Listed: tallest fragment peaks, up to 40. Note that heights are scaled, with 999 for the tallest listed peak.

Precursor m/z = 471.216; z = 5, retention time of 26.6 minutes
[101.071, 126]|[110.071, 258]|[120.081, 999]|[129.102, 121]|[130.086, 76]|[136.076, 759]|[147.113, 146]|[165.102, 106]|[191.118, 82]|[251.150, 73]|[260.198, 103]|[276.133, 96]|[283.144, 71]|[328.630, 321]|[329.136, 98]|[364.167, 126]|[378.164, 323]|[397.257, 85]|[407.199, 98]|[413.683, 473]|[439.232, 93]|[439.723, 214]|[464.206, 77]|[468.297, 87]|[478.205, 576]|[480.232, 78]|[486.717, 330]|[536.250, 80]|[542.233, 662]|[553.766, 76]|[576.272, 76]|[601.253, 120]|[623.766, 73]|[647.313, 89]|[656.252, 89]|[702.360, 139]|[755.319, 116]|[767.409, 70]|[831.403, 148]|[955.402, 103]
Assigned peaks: y(1) +K (147.11); y(2) +L (260.20); y(3) +H (397.26); y(4) +A (468.30); y(6) +SM(ox) (702.36); y(7) +E (831.40); y(8)++ +Q (480.23); y(9)++ +F (553.77); b(5) (656.25); b(5)++ (328.63); b(6) +V (755.32); b(6)++ (378.16); b(7)++ +A (413.68); b(8) +E (955.40); b(8)++ (478.21); b(9)++ +Q (542.23); b(10)++ +Y (623.77); y(1)-H2O (129.10); y(1)-NH3 (130.09); y(7)-CH4SO (767.41); y(7)-H2O++ (407.20); int(HL) (251.15); int(FQ) (276.13); imm. Q (101.07); imm. H (110.07); imm. F (120.08); imm. Y (136.08); b(5)++ isotope (329.14)
Best candidate: HEHHDVAEQYFQESM(ox)AHLK, confident
Formula: C102H146N30O33S
Intensity explained: 81%
Bond coverage: 13 of 18
Precursor neutral mass: 2351.044 Da
Residues the ladder does not order: H1-D5, S14-M15

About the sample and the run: Synthetic tryptic peptide pools, 1 h LC gradient, Orbitrap Fusion Lumos, DDA with HCD, ion trap CID, ETD fragmentation methods. Sample details: run type: standard; material: synthetic tryptic peptide pool. Fragmentation | HCD. Source: synthetic peptides.